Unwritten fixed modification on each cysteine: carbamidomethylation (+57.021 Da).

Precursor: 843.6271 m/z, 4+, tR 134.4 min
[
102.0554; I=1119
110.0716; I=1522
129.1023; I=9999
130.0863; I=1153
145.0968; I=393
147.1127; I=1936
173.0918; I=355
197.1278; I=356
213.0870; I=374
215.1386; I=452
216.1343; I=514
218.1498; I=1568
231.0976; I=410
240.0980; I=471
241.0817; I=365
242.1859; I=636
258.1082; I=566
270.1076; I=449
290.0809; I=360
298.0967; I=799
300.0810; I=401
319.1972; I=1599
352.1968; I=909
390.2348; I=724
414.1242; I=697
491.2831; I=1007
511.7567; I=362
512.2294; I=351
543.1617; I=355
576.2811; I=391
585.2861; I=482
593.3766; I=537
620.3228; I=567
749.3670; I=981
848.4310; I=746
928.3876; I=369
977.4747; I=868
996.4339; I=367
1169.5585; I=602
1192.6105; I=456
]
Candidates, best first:
1. IKTLHCEGTEINS[Phospho]DDEQESKEVEETATAK | 80%
2. IKTLHCEGTEINSDDEQES[Phospho]KEVEETATAK | 15%
Protein: Condensin complex subunit 3 (NCAPG, Q9BPX3)
Location: 662-690
Organism: Homo sapiens
Neutral mass: 3370.479 Da
Ions assigned, taking the likeliest candidate:
Imm-E	102.06
Imm-H	110.07
y1-18	129.10
y1-17	130.09
internal TA-28	145.10
y1	147.11
internal TA	173.09
internal TL-18	197.13
internal TE-18	213.09
internal TL	215.14
internal SK	216.13
y2	218.15
internal TE	231.10
internal EQ-18	240.10
b2	242.19
internal EQ	258.11
internal CE	290.08
internal HC	298.10
y3	319.20
internal TLH	352.20
y4	390.23
y5	491.28
b9-18^2	511.76
internal TLHC	512.23
b10-18^2	576.28
b10^2	585.29
b5	593.38
y6	620.32
y7	749.37
y8	848.43
y9	977.47
y18-98^2	996.43
b10	1169.56
y11	1192.61

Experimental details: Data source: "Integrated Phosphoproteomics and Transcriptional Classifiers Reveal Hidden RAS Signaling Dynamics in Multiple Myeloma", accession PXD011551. The sample under study is from Homo sapiens. Cells lysed in guanidine HCl, trypsin digested, desalted on C18, phosphopeptides enriched by Fe3+-IMAC; nanoLC 3.5 h gradient on C18, Q Exactive Plus, data-dependent HCD, label-free. Experimental condition: health: multiple myeloma; strain: MM.1S; extract: phosphopeptide enrichment (Fe3+-IMAC). Enzymatic digestion was performed using trypsin. Note that the data were acquired on Q Exactive Plus with HCD fragmentation.